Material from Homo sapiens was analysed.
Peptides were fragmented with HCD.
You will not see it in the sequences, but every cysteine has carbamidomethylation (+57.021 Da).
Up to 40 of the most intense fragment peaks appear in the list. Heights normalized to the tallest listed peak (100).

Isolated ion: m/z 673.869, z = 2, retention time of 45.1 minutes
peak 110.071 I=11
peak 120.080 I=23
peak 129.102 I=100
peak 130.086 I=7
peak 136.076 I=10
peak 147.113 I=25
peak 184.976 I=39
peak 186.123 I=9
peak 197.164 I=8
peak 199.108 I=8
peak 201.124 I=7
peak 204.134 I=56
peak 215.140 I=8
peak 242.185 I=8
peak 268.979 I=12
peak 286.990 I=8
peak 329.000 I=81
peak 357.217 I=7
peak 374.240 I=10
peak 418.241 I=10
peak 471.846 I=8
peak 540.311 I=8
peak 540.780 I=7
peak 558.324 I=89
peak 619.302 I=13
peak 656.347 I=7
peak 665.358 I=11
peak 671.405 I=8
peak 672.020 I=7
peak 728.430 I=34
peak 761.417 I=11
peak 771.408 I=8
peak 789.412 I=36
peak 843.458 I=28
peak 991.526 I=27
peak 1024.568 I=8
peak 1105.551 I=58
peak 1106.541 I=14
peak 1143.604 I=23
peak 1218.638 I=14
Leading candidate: KLDFDGLPSGIGK, very strong, 99%
Mods: none | Theoretical neutral mass: 1345.7242 Da | Intensity explained: 68% | Cleavages seen: 10 of 12 | Protein: Protein flightless-1 homolog (FLII, Q13045) | Residues: 303-315 | Protein's organism: Homo sapiens
Fragment matches:
mz,ion
129.102,y1-18
558.324,y6
1105.551,y11
204.134,y2
789.412,b7
728.430,y8
843.458,y9
147.113,y1
120.080,F immonium
1143.604,b11
1218.638,y12
619.302,b5
665.358,parent-17(2+)
761.417,a7
374.240,y4
186.123,y2-18
671.405,y7
771.408,b7-18
242.185,b2
540.311,y6-18
357.217,b3
130.086,y1-17